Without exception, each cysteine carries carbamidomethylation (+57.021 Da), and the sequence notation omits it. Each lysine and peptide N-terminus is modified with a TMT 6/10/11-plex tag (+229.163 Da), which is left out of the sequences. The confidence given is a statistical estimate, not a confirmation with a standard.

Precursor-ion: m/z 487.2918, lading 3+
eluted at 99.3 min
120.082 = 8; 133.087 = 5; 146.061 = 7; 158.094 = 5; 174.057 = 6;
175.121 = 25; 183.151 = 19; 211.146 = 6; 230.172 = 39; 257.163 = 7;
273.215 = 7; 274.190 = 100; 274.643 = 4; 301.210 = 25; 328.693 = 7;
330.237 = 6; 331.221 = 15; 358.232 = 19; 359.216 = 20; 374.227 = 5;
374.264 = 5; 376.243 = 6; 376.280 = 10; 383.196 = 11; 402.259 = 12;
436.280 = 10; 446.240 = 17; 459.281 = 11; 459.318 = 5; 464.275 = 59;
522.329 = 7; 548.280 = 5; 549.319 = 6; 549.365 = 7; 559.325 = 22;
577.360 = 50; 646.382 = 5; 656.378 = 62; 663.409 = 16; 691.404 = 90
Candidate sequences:
  AYLNIPLGDVR (prob. 0.99)
Chemical formula: C64[13C]4H111N16[15N]O18 | Theoretical neutral mass: 1458.8398 Da | Precursor error: +9.5 ppm | Share of listed intensity explained: 78% | Protein: Radical SAM domain protein (Dhaf_3350, B8G2L8) | Location: 256-266 | Observed mass: 1458.854 Da
Peaks accounted for:
- y1-NH3, 158.09
- y1, 175.12
- int. IP-CO, 183.15
- int. IP, 211.15
- whole tag, 230.17
- y2-NH3, 257.16
- a1, 273.22
- y2, 274.19
- b1, 301.21
- y6++, 328.69
- int. PLGD, 383.20
- a2, 436.28
- y4, 446.24
- b2, 464.28
- a3, 549.37
- y5, 559.33
- b3, 577.36
- y6, 656.38
- a4, 663.41
- b4, 691.40

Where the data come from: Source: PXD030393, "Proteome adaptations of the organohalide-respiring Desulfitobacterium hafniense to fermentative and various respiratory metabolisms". The sample was obtained from Desulfitobacterium hafniense DCB-2. Conditions of this sample: strain: DCB-2; material: cells; extract: OFF-Gel peptide fraction; fraction: 07. The digesting enzyme was trypsin. Instrument: Orbitrap Fusion Lumos; fragmentation: HCD.